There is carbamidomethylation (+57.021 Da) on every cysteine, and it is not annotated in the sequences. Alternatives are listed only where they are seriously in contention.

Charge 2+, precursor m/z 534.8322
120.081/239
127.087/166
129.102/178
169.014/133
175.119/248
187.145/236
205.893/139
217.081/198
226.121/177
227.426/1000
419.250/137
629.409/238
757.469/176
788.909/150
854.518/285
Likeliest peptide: LTPQAVK(carb)IR 0.85
Chemical formula: C47H85N15O13
Calculated monoisotopic mass: 1067.6451 Da
Error: +4.4 ppm
Explained intensity: 36%
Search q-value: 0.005
Observed mass: 1067.650 Da
Order not shown by the fragments: L1-T2, A5-I8
Ions assigned: y1 175.119 | a2 187.145 | y7-NH3 2+ 419.250 | y5 629.409 | y6 757.469 | y7 854.518

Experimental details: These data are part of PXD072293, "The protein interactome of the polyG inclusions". The sample analysed here came from Homo sapiens. HEK293T nuclei treated with DNase/RNase, washed with 2 M NaCl and 4% sarcosyl, ultracentrifuged to an insoluble inclusion fraction; trypsin digestion; label-free LC-MS/MS. Experimental condition: strain: HEK293T; material: cells; genotype: nuclear polyG-EGFP overexpression; treatment: transfection with polyG-EGFP plasmid; time: 48 hours post transfection; extract: purified sarcosyl-insoluble inclusion fraction. The proteins were cleaved with trypsin. Fragmentation: HCD; instrument: timsTOF Pro.